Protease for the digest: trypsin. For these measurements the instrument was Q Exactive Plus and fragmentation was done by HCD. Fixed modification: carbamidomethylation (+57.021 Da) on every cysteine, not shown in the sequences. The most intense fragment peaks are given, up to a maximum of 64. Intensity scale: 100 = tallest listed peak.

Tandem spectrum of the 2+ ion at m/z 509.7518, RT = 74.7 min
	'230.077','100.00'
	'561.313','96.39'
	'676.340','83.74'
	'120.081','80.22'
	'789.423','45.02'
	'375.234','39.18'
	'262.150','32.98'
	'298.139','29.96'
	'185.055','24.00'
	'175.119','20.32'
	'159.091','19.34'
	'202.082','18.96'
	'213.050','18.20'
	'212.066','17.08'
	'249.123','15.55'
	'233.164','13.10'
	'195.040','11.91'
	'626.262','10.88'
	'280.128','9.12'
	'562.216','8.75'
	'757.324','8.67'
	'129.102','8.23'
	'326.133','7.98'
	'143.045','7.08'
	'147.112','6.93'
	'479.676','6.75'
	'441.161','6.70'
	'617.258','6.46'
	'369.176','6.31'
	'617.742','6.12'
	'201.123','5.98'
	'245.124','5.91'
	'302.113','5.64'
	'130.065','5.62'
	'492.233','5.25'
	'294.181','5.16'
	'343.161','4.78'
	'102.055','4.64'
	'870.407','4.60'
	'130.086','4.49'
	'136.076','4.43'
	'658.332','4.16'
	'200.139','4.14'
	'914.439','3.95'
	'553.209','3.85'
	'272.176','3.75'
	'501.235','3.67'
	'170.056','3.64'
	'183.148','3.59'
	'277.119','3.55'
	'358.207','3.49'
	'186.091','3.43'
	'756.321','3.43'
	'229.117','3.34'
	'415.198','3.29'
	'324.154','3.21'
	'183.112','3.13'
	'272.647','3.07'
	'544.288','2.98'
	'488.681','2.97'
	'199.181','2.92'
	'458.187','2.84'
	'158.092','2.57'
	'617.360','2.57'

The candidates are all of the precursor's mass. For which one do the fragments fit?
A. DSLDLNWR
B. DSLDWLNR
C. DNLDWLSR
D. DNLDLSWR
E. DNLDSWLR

Answer: C

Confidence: confident, 99%
Ions assigned: 175.119 -> y1; 262.150 -> y2; 375.234 -> y3; 561.313 -> y4; 676.340 -> y5; 789.423 -> y6; 230.077 -> b2; 343.161 -> b3; 458.187 -> b4; 158.092 -> y1-NH3; 245.124 -> y2-NH3; 358.207 -> y3-NH3; 544.288 -> y4-NH3; 272.647 -> y4-NH3++; 658.332 -> y5-H2O; 212.066 -> b2-H2O; 213.050 -> b2-NH3; 326.133 -> b3-NH3; 441.161 -> b4-NH3; 202.082 -> a2; 501.235 -> precursor-NH3++; 183.112 -> int. LS-H2O; 201.123 -> int. LS; 229.117 -> int. LD; 302.113 -> int. DW; 415.198 -> int. LDW; 159.091 -> immonium W